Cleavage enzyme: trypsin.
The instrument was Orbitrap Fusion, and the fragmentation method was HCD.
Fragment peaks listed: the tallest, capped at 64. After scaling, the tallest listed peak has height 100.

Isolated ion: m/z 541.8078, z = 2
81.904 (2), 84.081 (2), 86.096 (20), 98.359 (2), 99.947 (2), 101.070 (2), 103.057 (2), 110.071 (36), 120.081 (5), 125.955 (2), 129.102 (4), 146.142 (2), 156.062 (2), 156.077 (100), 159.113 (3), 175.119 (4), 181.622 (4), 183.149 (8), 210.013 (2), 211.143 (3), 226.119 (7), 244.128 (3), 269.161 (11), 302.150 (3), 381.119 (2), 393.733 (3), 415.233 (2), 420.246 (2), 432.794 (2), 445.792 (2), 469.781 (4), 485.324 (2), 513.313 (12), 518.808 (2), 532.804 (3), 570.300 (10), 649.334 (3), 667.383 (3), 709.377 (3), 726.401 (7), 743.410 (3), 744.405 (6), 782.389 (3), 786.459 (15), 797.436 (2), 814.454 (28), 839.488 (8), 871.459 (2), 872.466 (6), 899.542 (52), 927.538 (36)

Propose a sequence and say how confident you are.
{"GSVLRPGFIH": "high, 99%"}

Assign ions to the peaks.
{"y1": 156.077, "a9": 899.542, "b9": 927.538, "immonium H": 110.071, "b8": 814.454, "immonium L/I": 86.096, "a8": 786.459, "b5": 513.313, "y2": 269.161, "y5": 570.300, "y7": 839.488, "b3-H2O": 226.119, "y6": 726.401, "immonium F": 120.081, "y8²⁺": 469.781, "b3": 244.128, "b7": 667.383, "precursor-H2O²⁺": 532.804, "int(PGF)": 302.150, "y6-NH3": 709.377, "y7²⁺": 420.246, "int(PGFI)": 415.233}

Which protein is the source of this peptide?
NAD(P)-binding Rossmann-fold superfamily protein (At5g15910, Q949S7), residues 183 to 192; the same sequence is also encoded elsewhere (other genes: 4).

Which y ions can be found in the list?
y1, y2, y5, y6, y7 and y8.

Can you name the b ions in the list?
b3, b5, b7, b8 and b9.